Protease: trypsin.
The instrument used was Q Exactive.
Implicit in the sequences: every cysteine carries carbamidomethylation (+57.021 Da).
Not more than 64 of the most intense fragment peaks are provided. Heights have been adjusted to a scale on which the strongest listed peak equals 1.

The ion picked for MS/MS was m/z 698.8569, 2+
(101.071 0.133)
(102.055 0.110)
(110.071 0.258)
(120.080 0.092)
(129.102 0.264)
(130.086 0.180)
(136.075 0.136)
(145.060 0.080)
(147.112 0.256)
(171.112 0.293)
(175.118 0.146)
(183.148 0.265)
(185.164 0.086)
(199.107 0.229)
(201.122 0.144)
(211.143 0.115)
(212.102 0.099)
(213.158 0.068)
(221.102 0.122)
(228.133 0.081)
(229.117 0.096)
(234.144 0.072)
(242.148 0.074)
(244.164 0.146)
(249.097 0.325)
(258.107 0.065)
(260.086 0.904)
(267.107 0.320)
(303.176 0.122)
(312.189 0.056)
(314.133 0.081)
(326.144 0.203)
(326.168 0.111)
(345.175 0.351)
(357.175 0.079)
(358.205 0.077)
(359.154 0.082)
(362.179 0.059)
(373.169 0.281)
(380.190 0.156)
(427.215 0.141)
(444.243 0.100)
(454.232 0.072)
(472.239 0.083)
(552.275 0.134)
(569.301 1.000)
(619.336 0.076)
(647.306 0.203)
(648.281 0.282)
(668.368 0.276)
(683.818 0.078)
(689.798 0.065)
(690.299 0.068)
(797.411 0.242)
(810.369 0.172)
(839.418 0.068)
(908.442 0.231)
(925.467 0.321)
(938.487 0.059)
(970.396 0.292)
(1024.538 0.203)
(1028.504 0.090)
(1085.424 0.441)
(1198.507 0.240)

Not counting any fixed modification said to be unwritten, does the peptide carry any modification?
No reportable modification.

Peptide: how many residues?
Residues: 13.

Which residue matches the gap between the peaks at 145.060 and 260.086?
Observed 115.026, residue mass 115.027, matched to aspartate (D).

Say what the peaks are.
* 147.112 = y1
* 244.164 = y2
* 358.205 = y3
* 569.301 = y5
* 668.368 = y6
* 797.411 = y7
* 1024.538 = y9
* 145.060 = b2
* 260.086 = b3
* 373.169 = b4
* 472.239 = b5
* 129.102 = y1-H2O
* 130.086 = y1-NH3
* 552.275 = y5-NH3
* 345.175 = a4
* 444.243 = a5
* 326.144 = int. PNN
* 326.168 = int. EVP
* 357.175 = int. VQE
* 101.071 = Q immonium
* 102.055 = E immonium

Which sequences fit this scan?
1. SGDIVQEVPNNPK (99%)
Likely co-fragmented peptide: TPLDCYSQEQR (2+, m/z 698.81): y1 175.118, b2 199.107, y2 303.176, b3 312.189, b4 427.215, y5 647.306, y6 810.369, y7 970.396, y8 1085.424, y9 1198.507